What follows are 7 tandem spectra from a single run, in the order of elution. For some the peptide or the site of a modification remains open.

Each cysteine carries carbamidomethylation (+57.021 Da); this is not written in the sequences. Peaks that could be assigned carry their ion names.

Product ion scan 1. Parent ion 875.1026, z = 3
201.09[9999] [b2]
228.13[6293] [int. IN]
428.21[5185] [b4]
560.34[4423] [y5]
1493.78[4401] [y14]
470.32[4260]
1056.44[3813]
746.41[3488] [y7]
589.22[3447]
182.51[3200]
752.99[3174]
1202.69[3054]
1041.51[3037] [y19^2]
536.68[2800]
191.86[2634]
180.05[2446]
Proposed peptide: EAINLAGCHYPGHTELLADLTQAK selected as M+1 - 0.90
Mods: only the fixed ones
Elemental formula: C114H180N32O37S
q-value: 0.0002
Taxon: Nitrospira moscoviensis

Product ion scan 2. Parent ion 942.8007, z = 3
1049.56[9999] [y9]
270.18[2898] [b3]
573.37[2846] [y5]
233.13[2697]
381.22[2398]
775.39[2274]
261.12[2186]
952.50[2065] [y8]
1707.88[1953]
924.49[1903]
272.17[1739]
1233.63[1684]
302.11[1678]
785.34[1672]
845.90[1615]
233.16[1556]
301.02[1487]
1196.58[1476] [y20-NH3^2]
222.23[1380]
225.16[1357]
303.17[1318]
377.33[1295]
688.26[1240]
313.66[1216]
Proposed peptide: LGVFGEWQHPYLTM[+15.9949]TPSYEATIIR selected as M+1 - 0.55

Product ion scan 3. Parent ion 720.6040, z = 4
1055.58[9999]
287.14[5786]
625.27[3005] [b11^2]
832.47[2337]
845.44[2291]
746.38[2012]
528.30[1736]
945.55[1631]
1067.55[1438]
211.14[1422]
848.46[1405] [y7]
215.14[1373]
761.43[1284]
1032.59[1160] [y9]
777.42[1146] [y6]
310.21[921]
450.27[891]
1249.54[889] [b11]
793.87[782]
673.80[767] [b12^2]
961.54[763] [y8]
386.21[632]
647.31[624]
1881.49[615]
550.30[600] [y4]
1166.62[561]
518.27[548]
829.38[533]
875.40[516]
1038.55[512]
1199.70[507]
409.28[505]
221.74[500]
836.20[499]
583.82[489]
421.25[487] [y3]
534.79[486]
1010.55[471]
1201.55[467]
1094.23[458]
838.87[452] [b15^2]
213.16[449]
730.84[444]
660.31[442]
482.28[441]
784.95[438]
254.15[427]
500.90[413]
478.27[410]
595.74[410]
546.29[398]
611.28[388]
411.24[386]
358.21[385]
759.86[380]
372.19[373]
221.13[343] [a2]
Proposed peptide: TFFHGHSYTGNPLGCAVALANLEVFR selected as M+1 - 0.90
Mods: only the fixed ones
Elemental formula: C131H192N36O36S
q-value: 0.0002
Taxon: Nitrospira moscoviensis

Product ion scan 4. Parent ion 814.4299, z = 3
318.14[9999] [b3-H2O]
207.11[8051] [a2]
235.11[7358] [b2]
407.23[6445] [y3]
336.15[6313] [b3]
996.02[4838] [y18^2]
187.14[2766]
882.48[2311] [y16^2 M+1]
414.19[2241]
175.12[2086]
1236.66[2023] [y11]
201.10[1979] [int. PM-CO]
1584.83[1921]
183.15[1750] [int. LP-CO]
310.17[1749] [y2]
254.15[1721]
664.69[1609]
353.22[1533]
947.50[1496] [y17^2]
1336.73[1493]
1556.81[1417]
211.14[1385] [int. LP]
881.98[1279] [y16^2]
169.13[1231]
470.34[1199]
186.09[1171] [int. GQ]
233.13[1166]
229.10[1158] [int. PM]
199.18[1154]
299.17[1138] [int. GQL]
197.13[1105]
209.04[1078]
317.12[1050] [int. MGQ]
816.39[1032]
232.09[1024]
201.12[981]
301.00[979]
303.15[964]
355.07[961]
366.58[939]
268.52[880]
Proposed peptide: SFTLPMGQLEVGGLRVEFAPYK selected as M+2 - 0.90
Mods: none
Elemental formula: C113H175N27O31S
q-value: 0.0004
Taxon: Nitrospira moscoviensis

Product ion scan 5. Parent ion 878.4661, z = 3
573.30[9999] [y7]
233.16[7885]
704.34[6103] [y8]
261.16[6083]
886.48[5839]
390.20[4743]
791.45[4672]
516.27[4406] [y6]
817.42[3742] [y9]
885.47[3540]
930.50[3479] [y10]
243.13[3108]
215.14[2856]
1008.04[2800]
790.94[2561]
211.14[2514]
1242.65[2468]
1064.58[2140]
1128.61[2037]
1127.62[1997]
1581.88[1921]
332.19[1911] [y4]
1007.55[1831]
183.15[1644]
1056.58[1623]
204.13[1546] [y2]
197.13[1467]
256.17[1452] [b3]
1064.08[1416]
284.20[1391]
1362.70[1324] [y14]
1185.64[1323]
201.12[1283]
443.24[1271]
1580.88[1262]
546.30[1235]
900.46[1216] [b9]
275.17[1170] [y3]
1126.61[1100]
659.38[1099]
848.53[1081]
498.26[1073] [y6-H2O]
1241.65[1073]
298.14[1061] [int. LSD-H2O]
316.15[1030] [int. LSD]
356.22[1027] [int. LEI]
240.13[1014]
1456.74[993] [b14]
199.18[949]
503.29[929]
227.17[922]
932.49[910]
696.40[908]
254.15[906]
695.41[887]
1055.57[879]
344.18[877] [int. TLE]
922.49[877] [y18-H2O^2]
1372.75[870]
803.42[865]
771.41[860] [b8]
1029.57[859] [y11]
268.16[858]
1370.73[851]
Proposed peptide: AALSDVTLEIEKGEFVLLMGPSGAGK selected as M+1 - 0.99
Mods: none
Elemental formula: C117H194N28O38S
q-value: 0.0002
Taxon: Nitrospira moscoviensis

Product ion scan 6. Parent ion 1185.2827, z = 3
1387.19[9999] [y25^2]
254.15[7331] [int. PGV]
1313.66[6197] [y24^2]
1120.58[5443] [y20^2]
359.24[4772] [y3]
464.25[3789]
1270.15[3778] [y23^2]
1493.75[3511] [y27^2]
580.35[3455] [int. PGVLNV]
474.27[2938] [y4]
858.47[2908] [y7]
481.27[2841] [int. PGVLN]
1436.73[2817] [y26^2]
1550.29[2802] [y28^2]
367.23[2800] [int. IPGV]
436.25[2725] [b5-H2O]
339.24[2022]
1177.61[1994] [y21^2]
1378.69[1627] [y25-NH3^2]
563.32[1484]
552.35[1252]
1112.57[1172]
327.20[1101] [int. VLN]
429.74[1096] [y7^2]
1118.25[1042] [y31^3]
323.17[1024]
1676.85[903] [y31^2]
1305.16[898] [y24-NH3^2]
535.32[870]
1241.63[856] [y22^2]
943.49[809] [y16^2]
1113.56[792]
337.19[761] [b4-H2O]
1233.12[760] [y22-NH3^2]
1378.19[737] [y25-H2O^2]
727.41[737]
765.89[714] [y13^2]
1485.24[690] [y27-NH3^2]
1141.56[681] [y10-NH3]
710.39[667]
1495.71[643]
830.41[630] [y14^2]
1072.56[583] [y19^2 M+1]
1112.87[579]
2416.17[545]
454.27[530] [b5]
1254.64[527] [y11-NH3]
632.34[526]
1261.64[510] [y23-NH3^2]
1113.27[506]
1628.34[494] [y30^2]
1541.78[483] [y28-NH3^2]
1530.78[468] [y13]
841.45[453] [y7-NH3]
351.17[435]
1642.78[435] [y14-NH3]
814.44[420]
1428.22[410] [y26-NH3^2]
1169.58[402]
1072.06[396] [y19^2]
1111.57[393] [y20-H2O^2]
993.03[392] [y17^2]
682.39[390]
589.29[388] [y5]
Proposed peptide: SIPGVLNVFSGQNPGTVLIECVLGQDLRDDIAR selected as M+1 - 0.99
Mods: only the fixed ones
Elemental formula: C154H254N44O50S
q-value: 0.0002
Taxon: Nitrospira moscoviensis

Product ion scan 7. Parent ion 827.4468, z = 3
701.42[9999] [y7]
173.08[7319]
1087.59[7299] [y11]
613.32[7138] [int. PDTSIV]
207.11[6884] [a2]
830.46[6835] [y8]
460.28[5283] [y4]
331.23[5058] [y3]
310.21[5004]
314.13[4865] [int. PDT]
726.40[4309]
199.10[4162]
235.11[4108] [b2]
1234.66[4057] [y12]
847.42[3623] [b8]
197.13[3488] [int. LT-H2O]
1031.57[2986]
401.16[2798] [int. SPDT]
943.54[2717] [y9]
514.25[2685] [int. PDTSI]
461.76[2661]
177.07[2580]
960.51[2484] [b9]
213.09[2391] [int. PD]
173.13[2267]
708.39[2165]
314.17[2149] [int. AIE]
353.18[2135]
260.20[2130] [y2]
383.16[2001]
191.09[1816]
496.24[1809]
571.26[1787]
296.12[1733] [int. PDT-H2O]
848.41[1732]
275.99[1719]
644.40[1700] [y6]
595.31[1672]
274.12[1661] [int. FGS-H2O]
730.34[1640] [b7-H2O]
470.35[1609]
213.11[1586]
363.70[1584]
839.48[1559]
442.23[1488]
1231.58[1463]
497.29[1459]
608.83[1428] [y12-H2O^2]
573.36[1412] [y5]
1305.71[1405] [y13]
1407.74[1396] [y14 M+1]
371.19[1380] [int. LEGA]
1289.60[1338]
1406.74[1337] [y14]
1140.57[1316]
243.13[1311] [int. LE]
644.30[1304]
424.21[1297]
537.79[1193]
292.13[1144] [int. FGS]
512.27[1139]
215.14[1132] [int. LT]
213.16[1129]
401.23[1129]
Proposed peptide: FSPDTSIVLLTAFGSLEGAIEAIK selected as M+1 - 0.99
Mods: none
Elemental formula: C114H183N25O36
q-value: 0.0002
Taxon: Nitrospira moscoviensis

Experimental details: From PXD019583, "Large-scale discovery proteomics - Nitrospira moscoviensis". The analysed material came from Nitrospira moscoviensis. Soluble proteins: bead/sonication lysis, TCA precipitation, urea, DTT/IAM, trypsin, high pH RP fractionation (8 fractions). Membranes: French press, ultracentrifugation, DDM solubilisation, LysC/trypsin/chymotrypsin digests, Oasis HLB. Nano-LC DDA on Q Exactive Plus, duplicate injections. Sample conditions: run type: fraction series; strain: M-1; genome: NZ_CP011801.1; material: cells; medium: NOB mineral salts medium with nitrite; setting: membrane bioreactor, steady state; extract: soluble protein fraction, high pH reversed-phase fractionated; fraction: high pH fraction 8. The proteins underwent trypsin digestion.